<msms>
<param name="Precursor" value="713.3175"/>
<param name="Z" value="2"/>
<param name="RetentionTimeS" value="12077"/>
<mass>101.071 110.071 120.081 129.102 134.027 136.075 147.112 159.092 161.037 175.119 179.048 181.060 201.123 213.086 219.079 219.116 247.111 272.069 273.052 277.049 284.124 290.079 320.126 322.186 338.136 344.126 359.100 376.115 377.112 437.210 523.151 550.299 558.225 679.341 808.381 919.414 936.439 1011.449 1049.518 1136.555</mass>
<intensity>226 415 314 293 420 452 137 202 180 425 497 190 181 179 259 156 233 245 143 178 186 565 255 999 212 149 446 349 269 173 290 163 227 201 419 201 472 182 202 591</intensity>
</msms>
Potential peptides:
1. C[Carboxymethyl]QSLQEELDFR	99%
Formula: C59H92N16O23S | Calculated mass: 1424.6242 Da | Precursor error: -2.6 ppm | Share of listed intensity explained: 56% | Backbone bonds with an ion: 9 of 10 | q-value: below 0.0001 | Protein: Lamin-B2 (LMNB2, U3BDJ1) | Position in protein: 212-222 | Protein's organism: Callithrix jacchus
Ion assignments:
| m/z | ion |
|---|---|
| 101.071 | Q immonium |
| 120.081 | F immonium |
| 134.027 | a(1) |
| 175.119 | y(1) |
| 201.123 | internal SL |
| 272.069 | b(2)-H2O |
| 273.052 | b(2)-NH3 |
| 290.079 | b(2) |
| 322.186 | y(2) |
| 359.100 | b(3)-H2O |
| 377.112 | b(3) |
| 437.210 | y(3) |
| 550.299 | y(4) |
| 679.341 | y(5) |
| 808.381 | y(6) |
| 919.414 | y(7)-NH3 |
| 936.439 | y(7) |
| 1049.518 | y(8) |
| 1136.555 | y(9) |

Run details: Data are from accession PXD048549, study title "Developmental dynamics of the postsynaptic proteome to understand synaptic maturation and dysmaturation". Species in the dataset: Callithrix jacchus and Mus musculus. Sample details: health: normal; time: adult; extract: postsynaptic density fraction. Digestion was done with trypsin. Recorded with HCD fragmentation (instrument: Q Exactive HF-X).